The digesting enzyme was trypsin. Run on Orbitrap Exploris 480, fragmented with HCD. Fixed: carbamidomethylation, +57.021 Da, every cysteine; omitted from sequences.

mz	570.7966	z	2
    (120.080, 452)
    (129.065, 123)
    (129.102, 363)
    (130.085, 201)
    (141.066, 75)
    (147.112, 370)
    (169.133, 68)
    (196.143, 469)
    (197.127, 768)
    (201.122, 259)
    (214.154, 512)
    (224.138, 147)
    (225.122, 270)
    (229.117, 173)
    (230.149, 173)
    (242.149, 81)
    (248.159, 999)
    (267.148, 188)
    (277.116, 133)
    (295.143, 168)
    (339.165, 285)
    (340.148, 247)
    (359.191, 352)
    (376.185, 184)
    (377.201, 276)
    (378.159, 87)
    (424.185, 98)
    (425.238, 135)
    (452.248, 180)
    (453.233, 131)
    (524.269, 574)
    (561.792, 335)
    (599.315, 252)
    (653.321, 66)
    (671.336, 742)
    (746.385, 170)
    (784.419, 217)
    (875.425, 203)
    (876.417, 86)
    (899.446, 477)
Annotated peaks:
120.080: F immonium
129.102: y1-H2O
130.085: y1-NH3
147.112: y1
201.122: int. LD-CO
214.154: a2
224.138: b2-H2O
225.122: b2-NH3
229.117: int. LD
230.149: y2-H2O
242.149: b2
248.159: y2
267.148: int. FF-CO
277.116: int. FE
295.143: int. FF
339.165: b3-H2O
340.148: b3-NH3
359.191: y3-H2O
376.185: int. DLF
377.201: y3
424.185: int. FFE
452.248: b4-H2O
453.233: b4-NH3
524.269: y4
561.792: precursor-H2O^2+
599.315: b5-H2O
653.321: y5-H2O
671.336: y5
746.385: b6-H2O
784.419: y6
875.425: b7-H2O
876.417: b7-NH3
899.446: y7
Best candidate: QLDLFFETK
Probability: 99%
Other possibilities: -
Chemical formula: C54H81N11O16
Monoisotopic mass: 1139.5863 Da
Mass error: -6.7 ppm
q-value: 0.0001